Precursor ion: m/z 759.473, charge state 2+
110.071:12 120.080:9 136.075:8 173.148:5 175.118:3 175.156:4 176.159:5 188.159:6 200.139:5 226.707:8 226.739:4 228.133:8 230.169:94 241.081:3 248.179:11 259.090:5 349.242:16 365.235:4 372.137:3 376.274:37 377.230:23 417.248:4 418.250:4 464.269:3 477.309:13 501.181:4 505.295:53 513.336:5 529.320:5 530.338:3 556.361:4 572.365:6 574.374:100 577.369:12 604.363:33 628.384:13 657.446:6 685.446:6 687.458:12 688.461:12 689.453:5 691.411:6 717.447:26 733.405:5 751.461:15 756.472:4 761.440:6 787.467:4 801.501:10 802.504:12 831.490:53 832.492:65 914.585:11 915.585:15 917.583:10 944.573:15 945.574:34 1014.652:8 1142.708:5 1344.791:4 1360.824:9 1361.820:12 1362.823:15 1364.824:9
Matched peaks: y1 = 376.27, y3 = 574.37, y4 = 687.46, y5 = 801.50, y6 = 914.59, b2 = 505.30, b3 = 604.36, b4 = 717.45, b5 = 831.49, b6 = 944.57, y3-H2O = 556.36, a1 = 349.24, a4 = 689.45, internal-QV-CO = 200.14, internal-QV = 228.13, imm. F = 120.08, cleaved tag = 230.17
ID: [+229.1629]-FQVLNIPTK[+229.1629]
Estimated confidence: 0.99
Formula: C66[13C]8H122N14[15N]2O17; Calculated monoisotopic mass: 1516.9383 Da; Explained intensity: 53%; Bond coverage: 6 of 8; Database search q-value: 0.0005; Order not shown by the fragments: F1-Q2, P7-T8

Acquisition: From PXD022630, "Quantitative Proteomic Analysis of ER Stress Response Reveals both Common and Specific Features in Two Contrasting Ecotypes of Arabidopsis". The sample originates from Arabidopsis thaliana. Sample conditions: material: whole seedlings. Peptides were generated by digestion with trypsin. Instrument and fragmentation method: Q Exactive, HCD.